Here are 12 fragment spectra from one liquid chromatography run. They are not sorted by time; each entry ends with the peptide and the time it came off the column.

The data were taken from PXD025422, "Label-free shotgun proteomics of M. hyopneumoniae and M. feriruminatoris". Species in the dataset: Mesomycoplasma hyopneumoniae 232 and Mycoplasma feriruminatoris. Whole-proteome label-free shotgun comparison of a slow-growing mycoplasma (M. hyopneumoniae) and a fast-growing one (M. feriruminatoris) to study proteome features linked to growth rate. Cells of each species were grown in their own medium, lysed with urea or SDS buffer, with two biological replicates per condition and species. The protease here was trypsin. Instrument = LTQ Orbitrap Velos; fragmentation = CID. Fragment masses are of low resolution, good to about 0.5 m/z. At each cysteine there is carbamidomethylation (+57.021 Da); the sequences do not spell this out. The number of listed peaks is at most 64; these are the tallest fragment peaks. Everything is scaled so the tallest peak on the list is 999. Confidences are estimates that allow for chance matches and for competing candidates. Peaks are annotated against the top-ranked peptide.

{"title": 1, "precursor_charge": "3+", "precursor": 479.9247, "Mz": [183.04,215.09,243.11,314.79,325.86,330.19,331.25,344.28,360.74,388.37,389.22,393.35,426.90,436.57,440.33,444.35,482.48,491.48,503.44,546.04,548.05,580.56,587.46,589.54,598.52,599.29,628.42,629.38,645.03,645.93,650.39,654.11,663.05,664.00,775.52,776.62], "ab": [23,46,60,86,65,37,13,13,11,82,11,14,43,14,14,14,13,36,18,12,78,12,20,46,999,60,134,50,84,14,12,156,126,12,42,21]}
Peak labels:
y10++	598.52
y11-H2O++	654.11
y11++	663.05
y9++	548.05
y5++	325.86
b2	243.11
y10-H2O++	589.54
a2	215.09
y7++	426.90
y8++	491.48
Best hit: LETLESDFSLRK
Confidence in the match: high
Alternatives: none in contention
Eluted at 66.2 min

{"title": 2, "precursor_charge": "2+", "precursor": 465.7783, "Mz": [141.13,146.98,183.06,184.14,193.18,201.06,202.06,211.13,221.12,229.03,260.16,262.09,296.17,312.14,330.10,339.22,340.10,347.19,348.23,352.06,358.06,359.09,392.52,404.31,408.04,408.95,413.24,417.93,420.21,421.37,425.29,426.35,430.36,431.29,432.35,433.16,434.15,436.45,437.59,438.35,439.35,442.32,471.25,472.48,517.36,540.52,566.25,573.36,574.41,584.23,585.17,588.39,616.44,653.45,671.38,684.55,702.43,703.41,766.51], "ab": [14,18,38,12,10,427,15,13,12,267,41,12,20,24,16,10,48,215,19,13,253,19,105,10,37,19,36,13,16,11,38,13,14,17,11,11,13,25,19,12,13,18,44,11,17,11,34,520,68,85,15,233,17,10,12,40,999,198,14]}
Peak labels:
y6	702.43
y5	573.36
a2	201.06
b2	229.03
b3	358.06
y3	347.19
y6 M+1	703.41
b5	584.23
y5 M+1	574.41
b3-H2O	340.10
b4	471.25
y2	260.16
b5-H2O	566.25
b3 M+1	359.09
b5 M+1	585.17
Best hit: DLEIISLK
Confidence in the match: high
Alternatives: none in contention
Eluted at 77.4 min

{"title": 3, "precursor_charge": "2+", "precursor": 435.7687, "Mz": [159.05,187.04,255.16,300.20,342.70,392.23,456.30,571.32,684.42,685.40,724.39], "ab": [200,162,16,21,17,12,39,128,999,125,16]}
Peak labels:
y6	684.42
a2	159.05
b2	187.04
y5	571.32
y6 M+1	685.40
y4	456.30
b3	300.20
b7	724.39
Best hit: SVLDPVLK
Confidence in the match: high
Alternatives: none in contention
Eluted at 60.5 min

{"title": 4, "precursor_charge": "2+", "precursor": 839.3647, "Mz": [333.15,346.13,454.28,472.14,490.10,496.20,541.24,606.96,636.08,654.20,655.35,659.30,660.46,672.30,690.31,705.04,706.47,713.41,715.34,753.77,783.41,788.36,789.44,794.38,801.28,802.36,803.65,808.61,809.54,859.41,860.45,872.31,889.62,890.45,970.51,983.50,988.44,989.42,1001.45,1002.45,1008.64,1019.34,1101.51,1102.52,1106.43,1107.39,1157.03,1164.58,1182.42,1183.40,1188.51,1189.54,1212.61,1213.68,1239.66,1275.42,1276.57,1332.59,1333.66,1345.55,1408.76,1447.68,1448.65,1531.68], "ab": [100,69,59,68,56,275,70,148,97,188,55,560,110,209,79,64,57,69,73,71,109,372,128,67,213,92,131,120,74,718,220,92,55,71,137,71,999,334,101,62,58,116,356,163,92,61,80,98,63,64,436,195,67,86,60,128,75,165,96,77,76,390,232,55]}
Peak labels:
y7	988.44
y6	859.41
y4	659.30
y9	1188.51
y12	1447.68
y5	788.36
y8	1101.51
y7 M+1	989.42
y3	496.20
y12 M+1	1448.65
y6 M+1	860.45
b8-H2O	801.28
b7-H2O	672.30
y9 M+1	1189.54
y11	1332.59
y8 M+1	1102.52
y7-H2O	970.51
y5 M+1	789.44
b10	1019.34
y4 M+1	660.46
b10-H2O	1001.45
y2	333.15
y11 M+1	1333.66
b8-H2O M+1	802.36
b9-H2O	872.31
b7	690.31
b12	1345.55
y12-H2O++	715.34
b9	890.45
b3	346.13
b5-H2O	472.14
b11	1182.42
b10-H2O M+1	1002.45
b5	490.10
b13	1531.68
Best hit: TEDGSSLEAEYYWK
Confidence in the match: high
Alternatives: none in contention
Eluted at 72.7 min

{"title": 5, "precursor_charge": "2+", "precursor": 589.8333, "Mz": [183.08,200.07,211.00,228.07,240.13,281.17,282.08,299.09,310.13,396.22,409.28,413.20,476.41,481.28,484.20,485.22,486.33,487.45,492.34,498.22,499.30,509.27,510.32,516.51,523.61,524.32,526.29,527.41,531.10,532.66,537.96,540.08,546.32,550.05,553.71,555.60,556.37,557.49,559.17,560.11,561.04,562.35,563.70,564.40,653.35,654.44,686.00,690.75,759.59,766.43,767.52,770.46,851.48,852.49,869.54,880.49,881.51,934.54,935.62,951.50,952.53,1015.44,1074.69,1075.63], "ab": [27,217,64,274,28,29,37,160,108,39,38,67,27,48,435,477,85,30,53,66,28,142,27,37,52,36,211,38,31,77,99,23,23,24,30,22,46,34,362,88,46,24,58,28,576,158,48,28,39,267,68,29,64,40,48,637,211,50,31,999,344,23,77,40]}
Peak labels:
y8	951.50
y7	880.49
y5	653.35
y8 M+1	952.53
b2	228.07
y6	766.43
a2	200.07
y7 M+1	881.51
b5	526.29
b3	299.09
y5 M+1	654.44
b5-NH3	509.27
y2	310.13
y6 M+1	767.52
b4	413.20
b2-NH3	211.00
b8-H2O	851.48
y8-NH3	934.54
b8	869.54
y4	556.37
b4-NH3	396.22
b5 M+1	527.41
y3	409.28
b3-NH3	282.08
y8-NH3 M+1	935.62
b3-H2O	281.17
b7	770.46
b5-NH3 M+1	510.32
b9-NH3	1015.44
Best hit: NLANLPFVYK
Confidence in the match: high
Alternatives: none in contention
Eluted at 82.5 min

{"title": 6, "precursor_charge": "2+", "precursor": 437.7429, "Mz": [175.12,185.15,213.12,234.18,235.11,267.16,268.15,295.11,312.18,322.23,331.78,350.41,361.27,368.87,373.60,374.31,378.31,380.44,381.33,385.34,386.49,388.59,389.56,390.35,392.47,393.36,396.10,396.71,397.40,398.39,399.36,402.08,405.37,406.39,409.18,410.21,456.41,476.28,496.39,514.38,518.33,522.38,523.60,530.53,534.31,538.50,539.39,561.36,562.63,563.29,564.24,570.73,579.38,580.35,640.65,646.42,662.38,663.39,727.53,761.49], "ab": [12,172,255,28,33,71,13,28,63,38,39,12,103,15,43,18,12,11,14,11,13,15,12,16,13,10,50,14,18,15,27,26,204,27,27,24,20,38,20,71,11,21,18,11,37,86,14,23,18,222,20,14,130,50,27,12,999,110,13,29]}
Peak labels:
y5	662.38
b2	213.12
y4	563.29
a2	185.15
y5 M+1	663.39
y2	361.27
b5	514.38
b3	312.18
y5++	331.78
y3	476.28
y6	761.49
b4	399.36
y4 M+1	564.24
Best hit: LVVSDWR
Confidence in the match: high
Alternatives: none in contention
Eluted at 58.3 min

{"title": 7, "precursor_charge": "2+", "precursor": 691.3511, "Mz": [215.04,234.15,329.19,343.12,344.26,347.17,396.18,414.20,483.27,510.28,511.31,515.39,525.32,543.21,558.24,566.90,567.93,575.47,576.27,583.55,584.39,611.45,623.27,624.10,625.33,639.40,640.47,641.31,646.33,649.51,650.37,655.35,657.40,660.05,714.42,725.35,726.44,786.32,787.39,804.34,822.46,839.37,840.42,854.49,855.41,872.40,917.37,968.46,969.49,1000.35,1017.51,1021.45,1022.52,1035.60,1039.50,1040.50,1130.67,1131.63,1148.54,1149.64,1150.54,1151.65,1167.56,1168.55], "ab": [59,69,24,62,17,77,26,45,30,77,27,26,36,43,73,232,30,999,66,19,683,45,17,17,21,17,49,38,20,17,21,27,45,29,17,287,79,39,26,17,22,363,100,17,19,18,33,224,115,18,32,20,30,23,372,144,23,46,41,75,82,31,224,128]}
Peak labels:
y11-H2O++	575.47
y11++	584.39
y10	1039.50
y8	839.37
y7	725.35
y9	968.46
y11	1167.56
y10 M+1	1040.50
y11 M+1	1168.55
y9 M+1	969.49
y8 M+1	840.42
y11-NH3	1150.54
y7 M+1	726.44
y4	510.28
y3	347.17
y11-H2O	1149.64
y2	234.15
b3	343.12
b2	215.04
b11-NH3	1131.63
y5	611.45
b4	414.20
b6	657.40
b5	543.21
b11	1148.54
b5-H2O	525.32
b10-H2O	1017.51
y11-NH3 M+1	1151.65
y10-NH3	1022.52
y4 M+1	511.31
b4-H2O	396.18
a5	515.39
y3-H2O	329.19
b11-H2O	1130.67
b10	1035.60
y8-NH3	822.46
y6-H2O	650.37
y10-H2O	1021.45
b9-NH3	855.41
b9	872.40
b7	714.42
Best hit: TIQAENGGTYLSK
Confidence in the match: high
Alternatives: none in contention
Eluted at 43.8 min

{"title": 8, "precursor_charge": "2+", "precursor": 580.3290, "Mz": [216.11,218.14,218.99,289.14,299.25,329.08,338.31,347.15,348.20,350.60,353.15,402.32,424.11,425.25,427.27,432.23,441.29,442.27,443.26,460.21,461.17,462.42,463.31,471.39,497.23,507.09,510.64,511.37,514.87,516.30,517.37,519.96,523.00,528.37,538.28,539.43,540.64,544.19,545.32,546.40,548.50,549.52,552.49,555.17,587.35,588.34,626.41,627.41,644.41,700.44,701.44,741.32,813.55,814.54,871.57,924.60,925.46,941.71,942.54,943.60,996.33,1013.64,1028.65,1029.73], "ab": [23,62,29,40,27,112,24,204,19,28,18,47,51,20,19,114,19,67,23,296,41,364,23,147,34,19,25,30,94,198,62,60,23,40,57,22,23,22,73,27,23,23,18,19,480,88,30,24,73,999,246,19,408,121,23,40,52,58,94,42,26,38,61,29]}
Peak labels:
y7	700.44
y6	587.35
y8	813.55
b4	460.21
y7 M+1	701.44
b3	347.15
y5	516.30
y9++	471.39
y8 M+1	814.54
a4	432.23
b3-H2O	329.08
y10++	514.87
b9	942.54
y6 M+1	588.34
b6	644.41
a5	545.32
b4-H2O	442.27
y2	218.14
y5 M+1	517.37
y10	1028.65
y9	941.71
b9-NH3	925.46
y4	402.32
b9 M+1	943.60
b4 M+1	461.17
y3	289.14
b10	1013.64
b6-H2O	626.41
y10 M+1	1029.73
b8	871.57
Best hit: MSQIIANLAAK
Confidence in the match: high
Alternatives: none in contention
Eluted at 65.4 min

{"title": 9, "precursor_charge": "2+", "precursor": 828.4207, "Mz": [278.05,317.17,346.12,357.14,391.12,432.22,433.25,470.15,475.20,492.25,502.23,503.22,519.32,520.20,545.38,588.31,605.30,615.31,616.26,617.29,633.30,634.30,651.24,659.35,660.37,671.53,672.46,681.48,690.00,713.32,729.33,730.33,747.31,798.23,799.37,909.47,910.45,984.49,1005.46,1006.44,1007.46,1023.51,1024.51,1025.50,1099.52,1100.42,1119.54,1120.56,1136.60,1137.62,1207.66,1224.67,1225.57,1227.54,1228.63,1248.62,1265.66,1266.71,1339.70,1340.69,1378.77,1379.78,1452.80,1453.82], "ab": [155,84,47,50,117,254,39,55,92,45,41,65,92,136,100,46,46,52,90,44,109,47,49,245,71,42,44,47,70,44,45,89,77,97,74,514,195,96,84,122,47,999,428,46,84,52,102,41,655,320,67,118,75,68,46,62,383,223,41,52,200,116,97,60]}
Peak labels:
y9	1023.51
y10	1136.60
y8	909.47
y9 M+1	1024.51
y11	1265.66
y10 M+1	1137.62
y4	432.22
y6	659.35
y11 M+1	1266.71
y12	1378.77
y8 M+1	910.45
b2	278.05
b4	520.20
y9-NH3	1006.44
b10	1224.67
b3	391.12
y12 M+1	1379.78
b5	633.30
y10-NH3	1119.54
y5	545.38
b12	1452.80
b5-NH3	616.26
b6-NH3	730.33
y3	317.17
y9-H2O	1005.46
b6	747.31
b10 M+1	1225.57
y6 M+1	660.37
y12++	690.00
b10-NH3	1207.66
b4-NH3	503.22
y11-NH3	1248.62
b12 M+1	1453.82
b5-H2O	615.31
b5 M+1	634.30
y9-NH3 M+1	1007.46
a5	605.30
b6-H2O	729.33
a4	492.25
b5-NH3 M+1	617.29
b4-H2O	502.23
y10-NH3 M+1	1120.56
b11	1339.70
y4 M+1	433.25
Best hit: YNLELNSYNIDLGK
Confidence in the match: high
Alternatives: none in contention
Eluted at 82.0 min

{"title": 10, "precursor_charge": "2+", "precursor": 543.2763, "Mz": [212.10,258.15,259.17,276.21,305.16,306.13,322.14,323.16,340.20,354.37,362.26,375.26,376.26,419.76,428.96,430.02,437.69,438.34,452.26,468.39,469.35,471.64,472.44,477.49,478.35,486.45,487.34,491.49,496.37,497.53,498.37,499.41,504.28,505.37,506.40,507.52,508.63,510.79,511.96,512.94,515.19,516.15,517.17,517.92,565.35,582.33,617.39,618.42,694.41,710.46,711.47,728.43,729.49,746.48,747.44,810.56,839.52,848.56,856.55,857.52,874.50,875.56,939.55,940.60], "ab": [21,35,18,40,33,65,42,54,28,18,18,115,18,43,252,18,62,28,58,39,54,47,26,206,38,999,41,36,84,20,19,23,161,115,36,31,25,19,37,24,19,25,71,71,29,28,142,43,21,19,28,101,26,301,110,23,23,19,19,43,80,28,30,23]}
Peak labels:
y8++	486.45
y6	746.48
y7-H2O++	428.96
y8-H2O++	477.49
y4	504.28
y5	617.39
y3	375.26
y6 M+1	747.44
y6-H2O	728.43
y7	874.50
b4-NH3	452.26
b4	469.35
b3-NH3	323.16
y7-NH3	857.52
y5 M+1	618.42
b3-H2O	322.14
y2	276.21
y2-H2O	258.15
b8	939.55
b5-NH3	565.35
b6	711.47
b3	340.20
b5	582.33
y7 M+1	875.56
b8 M+1	940.60
b7	810.56
b2	212.10
b6-NH3	694.41
y3 M+1	376.26
Best hit: NPQELEVEK
Confidence in the match: high
Alternatives: none in contention
Eluted at 35.5 min

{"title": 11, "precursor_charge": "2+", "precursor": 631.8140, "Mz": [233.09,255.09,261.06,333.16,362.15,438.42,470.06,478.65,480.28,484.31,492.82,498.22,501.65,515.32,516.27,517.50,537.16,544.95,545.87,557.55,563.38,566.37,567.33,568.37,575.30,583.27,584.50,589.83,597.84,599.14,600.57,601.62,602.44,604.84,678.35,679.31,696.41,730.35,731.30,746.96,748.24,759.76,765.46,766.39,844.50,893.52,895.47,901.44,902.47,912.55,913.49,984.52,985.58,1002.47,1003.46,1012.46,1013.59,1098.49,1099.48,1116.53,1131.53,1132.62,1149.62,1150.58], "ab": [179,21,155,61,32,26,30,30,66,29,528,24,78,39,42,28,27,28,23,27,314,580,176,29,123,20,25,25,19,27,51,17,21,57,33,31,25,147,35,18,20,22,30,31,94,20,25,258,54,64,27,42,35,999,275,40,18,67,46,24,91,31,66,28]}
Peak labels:
y8	1002.47
y9-H2O++	566.37
y8-H2O++	492.82
y8 M+1	1003.46
y7	901.44
a2	233.09
y4	567.33
b2	261.06
y5	730.35
y9++	575.30
y6	844.50
y9-H2O	1131.53
b9-H2O	1098.49
y3	480.28
y9	1149.62
y2	333.16
b5-NH3	516.27
y8-H2O	984.52
b5-H2O	515.32
y5 M+1	731.30
b6-H2O	678.35
b3	362.15
b7-NH3	766.39
b7-H2O	765.46
y4 M+1	568.37
y9 M+1	1150.58
b6	696.41
b9	1116.53
Best hit: IFTGNYSFWK
Confidence in the match: high
Alternatives: none in contention
Eluted at 84.2 min

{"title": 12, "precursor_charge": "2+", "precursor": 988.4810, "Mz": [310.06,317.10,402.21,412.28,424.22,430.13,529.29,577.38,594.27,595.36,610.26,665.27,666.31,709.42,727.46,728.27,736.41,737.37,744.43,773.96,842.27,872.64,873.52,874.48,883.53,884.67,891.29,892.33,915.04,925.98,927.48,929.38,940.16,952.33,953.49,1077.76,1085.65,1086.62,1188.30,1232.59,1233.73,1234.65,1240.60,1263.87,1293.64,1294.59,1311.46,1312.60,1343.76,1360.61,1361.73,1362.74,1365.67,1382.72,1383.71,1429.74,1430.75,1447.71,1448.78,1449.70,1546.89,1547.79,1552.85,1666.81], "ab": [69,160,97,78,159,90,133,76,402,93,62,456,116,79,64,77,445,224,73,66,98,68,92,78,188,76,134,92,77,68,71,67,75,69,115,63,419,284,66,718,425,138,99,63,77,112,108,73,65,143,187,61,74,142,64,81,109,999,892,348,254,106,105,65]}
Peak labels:
y13	1447.71
y13 M+1	1448.78
y11	1232.59
y6	665.27
y7	736.41
y11 M+1	1233.73
y10	1085.65
y5	594.27
y10 M+1	1086.62
y14	1546.89
y7 M+1	737.37
y8	883.53
b3	317.10
y3	424.22
y12	1360.61
b13	1382.72
b8	891.29
b5	529.29
y6 M+1	666.31
y9-NH3	953.49
b12-NH3	1294.59
y13-NH3	1430.75
b12	1311.46
y14 M+1	1547.79
b15	1552.85
b11	1240.60
a4	402.21
y5 M+1	595.36
b8-H2O	873.52
b8 M+1	892.33
b4	430.13
y13-H2O	1429.74
b4-H2O	412.28
b12-H2O	1293.64
y5-NH3	577.38
y8 M+1	884.67
b13-NH3	1365.67
b12 M+1	1312.60
b7	744.43
y2	310.06
y14++	773.96
b16	1666.81
y12-NH3	1343.76
b7-NH3	727.46
b13 M+1	1383.71
Best hit: SNDLVSQFDSFAAGLNYK
Confidence in the match: fairly high
Alternatives: none in contention
Eluted at 105.6 min